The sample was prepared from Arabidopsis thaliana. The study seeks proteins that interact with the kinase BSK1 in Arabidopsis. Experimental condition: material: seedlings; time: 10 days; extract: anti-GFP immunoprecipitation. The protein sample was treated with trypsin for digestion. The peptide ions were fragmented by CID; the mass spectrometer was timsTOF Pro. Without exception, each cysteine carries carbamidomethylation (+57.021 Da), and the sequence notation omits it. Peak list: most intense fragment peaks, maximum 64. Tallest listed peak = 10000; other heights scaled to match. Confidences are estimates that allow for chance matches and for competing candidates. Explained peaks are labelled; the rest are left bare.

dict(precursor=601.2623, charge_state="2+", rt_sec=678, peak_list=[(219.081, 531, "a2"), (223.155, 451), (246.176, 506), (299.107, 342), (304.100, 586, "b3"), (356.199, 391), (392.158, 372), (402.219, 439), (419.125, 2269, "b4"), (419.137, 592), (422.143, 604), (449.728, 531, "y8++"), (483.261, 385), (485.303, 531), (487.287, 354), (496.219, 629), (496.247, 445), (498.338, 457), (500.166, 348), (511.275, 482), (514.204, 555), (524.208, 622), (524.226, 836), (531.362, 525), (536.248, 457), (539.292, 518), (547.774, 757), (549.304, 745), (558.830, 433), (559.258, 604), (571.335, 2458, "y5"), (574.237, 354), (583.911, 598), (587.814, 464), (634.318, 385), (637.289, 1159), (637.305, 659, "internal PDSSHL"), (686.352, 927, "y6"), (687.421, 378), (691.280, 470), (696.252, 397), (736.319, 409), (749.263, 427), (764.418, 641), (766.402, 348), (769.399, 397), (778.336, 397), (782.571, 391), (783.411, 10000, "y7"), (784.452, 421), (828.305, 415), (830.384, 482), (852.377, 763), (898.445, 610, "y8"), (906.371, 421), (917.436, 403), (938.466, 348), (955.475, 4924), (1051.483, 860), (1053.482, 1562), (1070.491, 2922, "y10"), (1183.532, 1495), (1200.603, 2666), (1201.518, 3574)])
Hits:
1. MDGDPDSSHLK (prob. 0.90)
Mass error: +1.6 ppm; Bonds covered: 5 of 10; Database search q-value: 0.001